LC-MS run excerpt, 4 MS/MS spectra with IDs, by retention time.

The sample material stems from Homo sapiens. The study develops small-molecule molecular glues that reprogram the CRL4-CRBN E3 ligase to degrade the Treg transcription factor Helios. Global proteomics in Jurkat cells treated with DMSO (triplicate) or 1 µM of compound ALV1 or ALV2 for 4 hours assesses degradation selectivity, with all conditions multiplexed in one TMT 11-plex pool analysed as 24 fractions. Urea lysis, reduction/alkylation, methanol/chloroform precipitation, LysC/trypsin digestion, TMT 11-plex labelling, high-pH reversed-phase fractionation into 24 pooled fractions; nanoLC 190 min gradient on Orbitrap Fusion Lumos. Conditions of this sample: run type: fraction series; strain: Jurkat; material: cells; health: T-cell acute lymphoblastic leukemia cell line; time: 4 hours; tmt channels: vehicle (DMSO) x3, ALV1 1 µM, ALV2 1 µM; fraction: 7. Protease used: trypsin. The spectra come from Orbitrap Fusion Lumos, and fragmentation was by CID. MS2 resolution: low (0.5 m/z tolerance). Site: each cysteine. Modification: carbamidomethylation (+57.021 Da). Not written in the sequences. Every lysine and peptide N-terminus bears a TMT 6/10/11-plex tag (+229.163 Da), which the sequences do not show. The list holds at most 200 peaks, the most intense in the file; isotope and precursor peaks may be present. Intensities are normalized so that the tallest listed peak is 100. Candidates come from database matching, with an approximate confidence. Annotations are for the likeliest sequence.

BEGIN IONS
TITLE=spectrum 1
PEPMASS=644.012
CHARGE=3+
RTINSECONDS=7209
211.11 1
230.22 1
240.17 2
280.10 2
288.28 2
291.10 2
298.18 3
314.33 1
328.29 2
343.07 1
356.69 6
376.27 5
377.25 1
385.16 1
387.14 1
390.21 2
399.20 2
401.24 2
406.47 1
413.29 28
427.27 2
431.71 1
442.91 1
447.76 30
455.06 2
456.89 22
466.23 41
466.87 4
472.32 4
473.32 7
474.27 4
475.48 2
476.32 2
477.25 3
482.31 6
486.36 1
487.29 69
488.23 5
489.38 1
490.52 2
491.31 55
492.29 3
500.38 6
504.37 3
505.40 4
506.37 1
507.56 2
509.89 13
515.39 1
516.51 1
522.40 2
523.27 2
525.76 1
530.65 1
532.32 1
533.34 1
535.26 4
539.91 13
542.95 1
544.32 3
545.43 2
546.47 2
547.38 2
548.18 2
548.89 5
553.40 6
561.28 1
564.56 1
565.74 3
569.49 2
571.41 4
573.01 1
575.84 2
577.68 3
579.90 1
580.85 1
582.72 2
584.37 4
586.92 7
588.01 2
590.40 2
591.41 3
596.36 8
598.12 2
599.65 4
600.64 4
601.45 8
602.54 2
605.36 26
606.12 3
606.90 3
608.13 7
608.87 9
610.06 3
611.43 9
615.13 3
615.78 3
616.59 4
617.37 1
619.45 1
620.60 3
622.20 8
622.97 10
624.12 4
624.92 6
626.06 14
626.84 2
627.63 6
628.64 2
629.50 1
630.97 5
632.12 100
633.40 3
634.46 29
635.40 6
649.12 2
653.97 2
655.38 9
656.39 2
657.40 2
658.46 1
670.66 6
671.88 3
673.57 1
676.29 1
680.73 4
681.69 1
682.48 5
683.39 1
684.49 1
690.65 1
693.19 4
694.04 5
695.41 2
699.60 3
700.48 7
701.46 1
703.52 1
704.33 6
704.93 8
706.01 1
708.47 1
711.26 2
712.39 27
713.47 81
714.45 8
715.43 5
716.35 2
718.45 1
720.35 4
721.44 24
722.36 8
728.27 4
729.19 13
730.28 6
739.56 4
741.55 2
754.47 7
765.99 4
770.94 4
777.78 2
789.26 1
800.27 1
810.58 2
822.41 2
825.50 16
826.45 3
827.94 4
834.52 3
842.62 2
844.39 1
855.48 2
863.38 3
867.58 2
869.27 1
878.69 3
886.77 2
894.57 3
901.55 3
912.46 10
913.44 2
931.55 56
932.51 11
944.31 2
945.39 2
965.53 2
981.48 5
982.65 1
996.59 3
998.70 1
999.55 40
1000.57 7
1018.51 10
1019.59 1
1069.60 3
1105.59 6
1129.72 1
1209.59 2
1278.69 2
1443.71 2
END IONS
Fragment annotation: y4 487.29 | y5 +F 634.46 | y6 +S 721.44 | y7 +L 834.52 | y8 +P 931.55 | y8²⁺ 466.23 | y9 +S 1018.51 | y9²⁺ 509.89 | y10 +S 1105.59 | y10²⁺ 553.40 | y16²⁺ 822.41 | b4 584.37 | b5 +A 655.38 | b6 +G 712.39 | b7 +L 825.50 | b7²⁺ 413.29 | b8 +S 912.46 | b8²⁺ 456.89 | b9 +S 999.55 | b11²⁺ +PL 605.36 | y6-NH3 704.33 | b8-H2O²⁺ 447.76 | b9-H2O²⁺ 491.31 | b10-H2O²⁺ 539.91 | b11-H2O²⁺ 596.36 | b13-H2O²⁺ 713.47 | y4 isotope 488.23 | y5 isotope 635.40 | b5 isotope 656.39 | y6 isotope 722.36 | b7 isotope 826.45 | b8 isotope 913.44 | y8 isotope 932.51 | y9 isotope 1019.59
Match: GPEAAGLSSPLSFPSQR
Confidence: 99%

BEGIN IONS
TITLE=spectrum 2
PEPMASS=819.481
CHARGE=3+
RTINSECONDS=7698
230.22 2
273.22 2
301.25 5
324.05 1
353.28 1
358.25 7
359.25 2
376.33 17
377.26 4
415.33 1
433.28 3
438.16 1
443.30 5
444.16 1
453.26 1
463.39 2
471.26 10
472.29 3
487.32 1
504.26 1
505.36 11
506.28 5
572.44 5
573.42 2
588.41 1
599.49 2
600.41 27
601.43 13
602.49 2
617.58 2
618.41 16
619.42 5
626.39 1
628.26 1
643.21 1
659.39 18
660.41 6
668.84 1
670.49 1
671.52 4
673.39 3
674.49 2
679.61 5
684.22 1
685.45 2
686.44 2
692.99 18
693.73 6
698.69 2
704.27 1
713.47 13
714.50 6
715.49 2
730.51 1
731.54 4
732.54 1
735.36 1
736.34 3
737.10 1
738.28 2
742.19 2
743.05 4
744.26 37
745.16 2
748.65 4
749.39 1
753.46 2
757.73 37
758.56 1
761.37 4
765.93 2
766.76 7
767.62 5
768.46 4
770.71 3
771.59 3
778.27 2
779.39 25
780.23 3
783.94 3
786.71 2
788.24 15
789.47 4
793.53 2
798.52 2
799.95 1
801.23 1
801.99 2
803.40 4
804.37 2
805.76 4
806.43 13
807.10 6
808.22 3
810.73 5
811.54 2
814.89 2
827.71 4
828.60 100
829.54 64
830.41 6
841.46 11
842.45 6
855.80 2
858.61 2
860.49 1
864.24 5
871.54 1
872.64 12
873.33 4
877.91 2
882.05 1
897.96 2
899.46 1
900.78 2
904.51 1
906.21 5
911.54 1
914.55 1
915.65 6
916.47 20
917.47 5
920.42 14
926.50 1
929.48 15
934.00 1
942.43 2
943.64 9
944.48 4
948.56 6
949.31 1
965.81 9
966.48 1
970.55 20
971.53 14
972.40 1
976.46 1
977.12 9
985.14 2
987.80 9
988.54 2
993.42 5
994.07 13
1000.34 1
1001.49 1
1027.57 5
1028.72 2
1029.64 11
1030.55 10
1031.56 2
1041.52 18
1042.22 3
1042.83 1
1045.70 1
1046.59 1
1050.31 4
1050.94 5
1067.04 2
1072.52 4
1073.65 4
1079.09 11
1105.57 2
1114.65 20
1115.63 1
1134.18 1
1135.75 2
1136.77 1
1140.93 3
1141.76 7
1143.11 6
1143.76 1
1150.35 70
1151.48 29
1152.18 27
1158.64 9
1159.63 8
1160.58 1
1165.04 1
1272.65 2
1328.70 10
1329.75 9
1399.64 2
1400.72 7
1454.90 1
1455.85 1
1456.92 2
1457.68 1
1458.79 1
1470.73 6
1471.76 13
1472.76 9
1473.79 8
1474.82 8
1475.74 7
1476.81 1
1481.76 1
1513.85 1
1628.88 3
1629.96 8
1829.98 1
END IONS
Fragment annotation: y1 +K 376.33 | y2 +E 505.36 | y3 +L 618.41 | y4 +L 731.54 | y5 +P 828.60 | y6 +D 943.64 | y9²⁺ +GKE 744.26 | y11²⁺ +QE 872.64 | y12²⁺ +I 929.48 | y14²⁺ +IE 1050.31 | y15²⁺ +G 1079.09 | b1 +A 301.25 | b2 +G 358.25 | b3 +I 471.26 | b4 +E 600.41 | b5 +I 713.47 | b6 +Q 841.46 | b7 +E 970.55 | b8 +G 1027.57 | b9²⁺ +K 692.99 | b10²⁺ +E 757.73 | b11 +D 1628.88 | a3 443.30 | a4 572.44 | a5 685.45 | b11-NH3²⁺ or b11-H2O²⁺ 806.43 | b2 isotope 359.25 | y1 isotope 377.26 | y2 isotope 506.28 | y3 isotope 619.42 | y4 isotope 732.54 | y5 isotope 829.54 | b6 isotope 842.45 | y6 isotope 944.48 | b7 isotope 971.53 | b8 isotope 1028.72
Match: AGIEIQEGKEDPLLEK
Confidence: 99%

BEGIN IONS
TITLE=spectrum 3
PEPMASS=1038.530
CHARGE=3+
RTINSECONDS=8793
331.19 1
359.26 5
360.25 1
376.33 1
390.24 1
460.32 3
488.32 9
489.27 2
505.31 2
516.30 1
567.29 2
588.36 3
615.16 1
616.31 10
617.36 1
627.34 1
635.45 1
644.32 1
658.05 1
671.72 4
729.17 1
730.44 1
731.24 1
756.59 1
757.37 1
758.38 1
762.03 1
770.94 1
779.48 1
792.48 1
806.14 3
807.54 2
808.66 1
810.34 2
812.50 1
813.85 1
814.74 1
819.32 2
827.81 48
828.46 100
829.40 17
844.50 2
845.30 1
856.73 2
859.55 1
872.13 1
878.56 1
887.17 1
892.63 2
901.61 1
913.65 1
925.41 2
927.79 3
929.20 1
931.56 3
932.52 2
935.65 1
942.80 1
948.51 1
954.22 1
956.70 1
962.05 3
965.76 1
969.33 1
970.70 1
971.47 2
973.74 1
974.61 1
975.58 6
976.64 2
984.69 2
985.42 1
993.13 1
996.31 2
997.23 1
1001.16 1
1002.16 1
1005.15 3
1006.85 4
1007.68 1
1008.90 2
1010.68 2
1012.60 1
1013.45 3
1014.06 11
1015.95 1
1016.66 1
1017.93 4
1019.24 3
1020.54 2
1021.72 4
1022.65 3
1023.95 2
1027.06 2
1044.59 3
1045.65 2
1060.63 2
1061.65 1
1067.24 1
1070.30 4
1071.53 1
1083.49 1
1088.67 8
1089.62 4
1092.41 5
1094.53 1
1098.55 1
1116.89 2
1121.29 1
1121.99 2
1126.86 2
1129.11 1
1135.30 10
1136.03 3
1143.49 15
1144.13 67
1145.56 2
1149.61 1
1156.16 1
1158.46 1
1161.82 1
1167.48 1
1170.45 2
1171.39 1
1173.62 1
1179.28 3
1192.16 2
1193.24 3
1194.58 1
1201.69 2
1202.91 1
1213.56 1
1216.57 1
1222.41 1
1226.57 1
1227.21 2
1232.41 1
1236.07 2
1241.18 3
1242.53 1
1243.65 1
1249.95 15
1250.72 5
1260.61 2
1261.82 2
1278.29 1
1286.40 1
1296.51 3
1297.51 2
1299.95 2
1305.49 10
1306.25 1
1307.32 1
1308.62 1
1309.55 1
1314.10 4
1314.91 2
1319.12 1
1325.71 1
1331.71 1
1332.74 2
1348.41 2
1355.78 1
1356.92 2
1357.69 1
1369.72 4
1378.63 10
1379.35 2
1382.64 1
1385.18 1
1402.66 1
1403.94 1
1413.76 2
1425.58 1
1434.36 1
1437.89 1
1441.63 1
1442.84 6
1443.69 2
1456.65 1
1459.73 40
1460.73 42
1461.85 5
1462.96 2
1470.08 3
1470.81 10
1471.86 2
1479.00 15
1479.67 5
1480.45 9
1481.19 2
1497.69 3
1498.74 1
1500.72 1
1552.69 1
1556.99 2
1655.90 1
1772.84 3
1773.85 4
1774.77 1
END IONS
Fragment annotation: y8 931.56 | y9 +L 1044.59 | y11 +SE 1260.61 | y14 +GAA 1459.73 | y17 +PTD 1772.84 | y20²⁺ +LPR 1070.30 | y21²⁺ +F 1143.49 | y23²⁺ +PD 1249.95 | y25²⁺ +EQ 1378.63 | b1 +E 359.26 | b2 +E 488.32 | b3 +Q 616.31 | b5 +PD 828.46 | b6 +F 975.58 | b7 +L 1088.67 | b15²⁺ 927.79 | b20²⁺ 1179.28 | b22²⁺ +IQ 1299.95 | a2 460.32 | a3 588.36 | b12²⁺ or y23-H2O³⁺ 827.81 | b1 isotope 360.25 | b2 isotope 489.27 | b3 isotope 617.36 | b5 isotope 829.40 | y8 isotope 932.52 | b6 isotope 976.64 | y9 isotope 1045.65 | b7 isotope 1089.62
Match: EEQPDFLPRPTDGAASELSSIQNLNR
Confidence: 99%

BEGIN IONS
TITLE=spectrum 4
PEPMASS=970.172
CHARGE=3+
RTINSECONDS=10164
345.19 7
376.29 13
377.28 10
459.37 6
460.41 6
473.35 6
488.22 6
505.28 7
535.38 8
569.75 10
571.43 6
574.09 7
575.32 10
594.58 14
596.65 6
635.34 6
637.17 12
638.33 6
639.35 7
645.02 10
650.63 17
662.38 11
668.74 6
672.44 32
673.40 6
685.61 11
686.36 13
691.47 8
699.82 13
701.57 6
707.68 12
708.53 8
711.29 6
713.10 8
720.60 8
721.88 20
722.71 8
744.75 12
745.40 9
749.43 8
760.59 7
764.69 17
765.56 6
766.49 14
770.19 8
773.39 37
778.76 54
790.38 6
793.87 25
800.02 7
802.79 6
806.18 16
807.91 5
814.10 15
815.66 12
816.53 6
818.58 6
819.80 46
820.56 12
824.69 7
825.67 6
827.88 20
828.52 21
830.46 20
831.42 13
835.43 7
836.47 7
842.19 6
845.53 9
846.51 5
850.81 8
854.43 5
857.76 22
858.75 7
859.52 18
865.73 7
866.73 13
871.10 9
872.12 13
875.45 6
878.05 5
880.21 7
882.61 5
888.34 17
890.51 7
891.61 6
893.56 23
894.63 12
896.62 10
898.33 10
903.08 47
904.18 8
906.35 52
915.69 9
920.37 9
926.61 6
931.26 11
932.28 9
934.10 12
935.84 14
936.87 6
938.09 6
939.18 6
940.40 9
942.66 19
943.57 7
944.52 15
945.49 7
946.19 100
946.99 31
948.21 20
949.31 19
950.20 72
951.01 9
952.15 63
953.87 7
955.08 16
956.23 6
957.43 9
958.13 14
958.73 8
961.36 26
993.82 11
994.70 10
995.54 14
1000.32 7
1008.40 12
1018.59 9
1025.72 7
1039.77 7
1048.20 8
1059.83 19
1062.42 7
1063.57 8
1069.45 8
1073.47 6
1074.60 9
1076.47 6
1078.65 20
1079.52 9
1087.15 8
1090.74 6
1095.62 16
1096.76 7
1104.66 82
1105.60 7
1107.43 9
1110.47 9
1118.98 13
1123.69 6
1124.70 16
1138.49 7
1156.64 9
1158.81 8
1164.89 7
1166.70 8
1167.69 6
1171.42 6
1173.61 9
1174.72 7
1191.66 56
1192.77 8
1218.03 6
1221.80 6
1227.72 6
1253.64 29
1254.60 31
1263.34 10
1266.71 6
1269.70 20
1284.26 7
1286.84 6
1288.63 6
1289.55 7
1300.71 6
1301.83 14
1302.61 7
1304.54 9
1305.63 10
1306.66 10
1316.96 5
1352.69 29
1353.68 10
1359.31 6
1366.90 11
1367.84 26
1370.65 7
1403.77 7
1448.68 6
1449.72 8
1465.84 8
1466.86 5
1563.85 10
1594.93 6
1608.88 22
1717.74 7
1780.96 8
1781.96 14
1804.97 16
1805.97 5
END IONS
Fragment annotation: y6 672.44 | y7 +T 773.39 | y10 +PSF 1104.66 | y11 +S 1191.66 | y14²⁺ +SM(+15.99)L 770.19 | y25²⁺ 1254.60 | b3 +GNS 488.22 | b5 +SS 662.38 | b7 +PA 830.46 | b11 1156.64 | b12 +I 1269.70 | b13 +T 1370.65 | b13²⁺ 686.36 | b16²⁺ +SM(+15.99)L 859.52 | b17 +S 1804.97 | b17²⁺ 903.08 | b26²⁺ 1367.84 | y11-H2O 1173.61 | b13-H2O 1352.69 | b18-H2O²⁺ 942.66 | b4 or y5 575.32 | b22-H2O²⁺ or y23-H2O²⁺ 1158.81 | y6 isotope 673.40 | b7 isotope 831.42 | y10 isotope 1105.60 | y11 isotope 1192.77 | b13-H2O isotope 1353.68 | b17 isotope 1805.97
Match: GNSSSPAPAASITSM(+15.99)LSPSFTPTSVIR
Confidence: 99%